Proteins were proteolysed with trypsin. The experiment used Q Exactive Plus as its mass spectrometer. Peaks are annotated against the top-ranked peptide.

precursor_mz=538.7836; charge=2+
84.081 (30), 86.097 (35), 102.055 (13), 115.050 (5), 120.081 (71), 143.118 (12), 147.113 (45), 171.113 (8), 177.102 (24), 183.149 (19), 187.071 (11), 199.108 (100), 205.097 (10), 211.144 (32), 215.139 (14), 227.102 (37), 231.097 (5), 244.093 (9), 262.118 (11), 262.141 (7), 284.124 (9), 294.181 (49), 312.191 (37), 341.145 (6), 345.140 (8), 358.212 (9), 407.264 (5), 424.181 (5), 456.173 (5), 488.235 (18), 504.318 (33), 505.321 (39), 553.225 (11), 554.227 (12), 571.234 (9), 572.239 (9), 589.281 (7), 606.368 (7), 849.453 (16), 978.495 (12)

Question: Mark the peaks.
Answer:
y1+: 147.113
y2+: 262.141
y4+: 488.235
y5+: 589.281
b2+: 205.097
b3+: 262.118
a2+: 177.102
int LTP-H2O: 294.181
int LTP: 312.191
imm K-NH3: 84.081
imm L/I: 86.097
imm E: 102.055
imm F: 120.081

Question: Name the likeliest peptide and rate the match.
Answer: GFGLLTPEDK - 0.98

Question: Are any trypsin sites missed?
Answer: There are none.

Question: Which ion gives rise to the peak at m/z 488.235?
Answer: The peak at m/z 488.235 is the ion y4+, which here means the last 4 residues (PEDK), charge 1+.

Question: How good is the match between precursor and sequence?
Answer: Computed m/z 538.7848, giving -2.2 ppm error.